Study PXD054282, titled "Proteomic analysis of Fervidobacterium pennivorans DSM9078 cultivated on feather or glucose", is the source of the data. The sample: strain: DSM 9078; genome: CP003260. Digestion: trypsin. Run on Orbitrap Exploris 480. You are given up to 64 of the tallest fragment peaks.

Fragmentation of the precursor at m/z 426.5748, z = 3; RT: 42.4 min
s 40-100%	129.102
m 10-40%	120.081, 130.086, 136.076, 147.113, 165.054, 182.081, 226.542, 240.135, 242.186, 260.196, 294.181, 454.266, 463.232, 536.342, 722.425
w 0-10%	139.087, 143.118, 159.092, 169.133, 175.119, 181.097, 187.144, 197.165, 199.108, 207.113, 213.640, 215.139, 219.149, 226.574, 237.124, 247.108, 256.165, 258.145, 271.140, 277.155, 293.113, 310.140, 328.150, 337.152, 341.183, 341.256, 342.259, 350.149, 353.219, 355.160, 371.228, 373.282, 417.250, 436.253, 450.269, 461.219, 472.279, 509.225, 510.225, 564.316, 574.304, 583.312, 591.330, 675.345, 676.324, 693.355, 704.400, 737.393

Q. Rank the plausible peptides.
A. EKTIIENGVFK
Est. probability: 99%
Close rivals: none

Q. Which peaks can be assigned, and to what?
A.
immonium F: 120.081
y1-H2O: 129.102
y1-NH3: 130.086
y1: 147.113
b2-H2O: 240.135
b2: 258.145
int(NGV): 271.140
y2-NH3: 277.155
y2: 294.181
b3-H2O: 341.183
y4: 450.269
b4-H2O: 454.266
b4: 472.279
y5: 564.316
y6-H2O: 675.345
y6-NH3: 676.324
y6: 693.355